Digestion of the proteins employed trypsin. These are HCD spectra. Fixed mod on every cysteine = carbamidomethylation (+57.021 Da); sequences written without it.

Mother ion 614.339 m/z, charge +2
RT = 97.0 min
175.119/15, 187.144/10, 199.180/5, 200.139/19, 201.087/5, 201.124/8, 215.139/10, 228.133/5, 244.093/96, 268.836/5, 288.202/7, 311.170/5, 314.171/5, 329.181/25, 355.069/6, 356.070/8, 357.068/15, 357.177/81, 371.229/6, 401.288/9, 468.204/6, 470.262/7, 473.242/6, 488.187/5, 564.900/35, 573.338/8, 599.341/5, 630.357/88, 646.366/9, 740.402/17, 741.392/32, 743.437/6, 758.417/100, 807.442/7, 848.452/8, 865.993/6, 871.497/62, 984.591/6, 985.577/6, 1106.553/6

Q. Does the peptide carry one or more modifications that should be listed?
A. Yes. To report: carbamylation on the N-terminus.

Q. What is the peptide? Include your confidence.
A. [+43.0058]-AELLQGGDLLR (99%)

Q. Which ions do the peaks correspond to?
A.
mz,ion
758.42,y_7+
244.09,b_2+
630.36,y_6+
357.18,b_3+
871.50,y_8+
741.39,y_7-NH3+
329.18,a_3+
740.40,y_7-H2O+
175.12,y_1+
401.29,y_3+
573.34,y_5+
470.26,b_4+
288.20,y_2+
984.59,y_9+

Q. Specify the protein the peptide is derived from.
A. Vesicle transport protein SEC20 (BNIP1, Q12981), residues 112 to 122.

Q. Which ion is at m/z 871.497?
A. The m/z 871.497 peak is y_8+, meaning the last 8 residues (LQGGDLLR), charge 1+.

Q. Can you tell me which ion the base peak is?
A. Ion y_7+ is the peak at m/z 758.417: the last 7 residues (QGGDLLR), charge 1+.